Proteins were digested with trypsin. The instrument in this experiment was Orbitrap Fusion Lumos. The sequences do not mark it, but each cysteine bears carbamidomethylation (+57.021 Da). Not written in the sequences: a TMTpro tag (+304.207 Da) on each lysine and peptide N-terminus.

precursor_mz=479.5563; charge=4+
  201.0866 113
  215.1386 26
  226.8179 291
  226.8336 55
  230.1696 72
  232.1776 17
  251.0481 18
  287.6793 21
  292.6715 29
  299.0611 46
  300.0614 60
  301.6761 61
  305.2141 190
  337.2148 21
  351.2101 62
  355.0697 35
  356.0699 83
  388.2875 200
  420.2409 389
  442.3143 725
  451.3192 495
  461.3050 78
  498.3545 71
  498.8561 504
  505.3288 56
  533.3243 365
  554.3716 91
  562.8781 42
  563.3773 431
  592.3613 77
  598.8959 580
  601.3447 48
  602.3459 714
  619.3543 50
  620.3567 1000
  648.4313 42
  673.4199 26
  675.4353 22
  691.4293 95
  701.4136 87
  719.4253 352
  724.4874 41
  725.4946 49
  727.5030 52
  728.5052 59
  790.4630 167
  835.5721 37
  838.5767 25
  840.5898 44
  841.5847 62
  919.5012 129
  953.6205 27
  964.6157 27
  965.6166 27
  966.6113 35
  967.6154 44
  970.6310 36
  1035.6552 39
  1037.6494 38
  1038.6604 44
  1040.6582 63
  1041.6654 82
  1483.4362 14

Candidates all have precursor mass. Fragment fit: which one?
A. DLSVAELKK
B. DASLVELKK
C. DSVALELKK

DLSVAELKK, candidate A. b and y ions matched: 12 for A, 7 for B and 7 for C.

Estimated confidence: confident, 99%
What each peak is: {"y1": 451.3192, "y2 2+": 442.3143, "y3 2+": 498.8561, "y4 2+": 563.3773, "y5 2+": 598.8959, "y6 2+": 648.4313, "b1": 420.2409, "b2": 533.3243, "b3": 620.3567, "b4": 719.4253, "b5": 790.4630, "b6": 919.5012, "y4-H2O 2+": 554.3716, "b3-H2O": 602.3459, "b4-H2O": 701.4136, "a2": 505.3288, "a3": 592.3613, "a4": 691.4293, "internal AE": 201.0866, "internal ELK": 675.4353, "tag ion": 305.2141}